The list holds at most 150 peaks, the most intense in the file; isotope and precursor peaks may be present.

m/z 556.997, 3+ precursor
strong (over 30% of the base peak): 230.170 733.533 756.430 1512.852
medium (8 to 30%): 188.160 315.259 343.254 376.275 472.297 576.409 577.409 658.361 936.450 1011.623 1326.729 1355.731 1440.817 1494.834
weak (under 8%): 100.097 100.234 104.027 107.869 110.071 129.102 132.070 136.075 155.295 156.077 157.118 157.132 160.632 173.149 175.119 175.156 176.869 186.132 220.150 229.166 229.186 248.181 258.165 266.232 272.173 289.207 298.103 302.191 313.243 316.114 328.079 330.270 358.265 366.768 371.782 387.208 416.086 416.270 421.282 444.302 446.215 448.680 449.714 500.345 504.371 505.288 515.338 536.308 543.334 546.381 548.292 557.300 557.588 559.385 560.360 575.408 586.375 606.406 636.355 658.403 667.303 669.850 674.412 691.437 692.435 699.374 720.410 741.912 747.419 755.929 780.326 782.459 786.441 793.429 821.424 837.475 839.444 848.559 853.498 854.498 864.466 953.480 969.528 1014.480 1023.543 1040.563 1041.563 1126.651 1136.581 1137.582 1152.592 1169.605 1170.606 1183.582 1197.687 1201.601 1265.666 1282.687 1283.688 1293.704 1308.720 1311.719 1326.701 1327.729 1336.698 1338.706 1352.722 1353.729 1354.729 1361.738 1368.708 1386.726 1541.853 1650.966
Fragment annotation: 136.075 = immonium Y, 230.170 = whole tag, 298.103 = int EAD-H2O, 315.259 = a1, 316.114 = int EAD, 343.254 = b1, 358.265 = y1-H2O, 376.275 = y1, 416.270 = y3-NH3++, 444.302 = a2, 472.297 = b2, 515.338 = a3, 543.334 = b3, 636.355 = int YDK[+229.1629], 658.361 = b4, 733.533 = y2, 793.429 = a5, 821.424 = b5, 848.559 = y3, 936.450 = b6, 1011.623 = y4, 1126.651 = y5, 1197.687 = y6, 1293.704 = b7, 1308.720 = y7-H2O, 1326.729 = y7, 1327.729 = y7 isotope
What it could be: {"[+229.1629]-LEADYDK[+229.1629]K[+229.1629]": 0.99}
Bonds covered: 7 of 7
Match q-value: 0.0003
Protein: Regulator of nonsense transcripts 1 (Upf1, Q9EPU0)
Species: Mus musculus
Order taken from the database: none

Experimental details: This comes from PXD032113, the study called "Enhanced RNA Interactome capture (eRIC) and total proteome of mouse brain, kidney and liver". The material is from Mus musculus. The sample: strain: C57BL/6J; genotype: wild type. Protease for the digest: trypsin. Instrument | Orbitrap Fusion Lumos.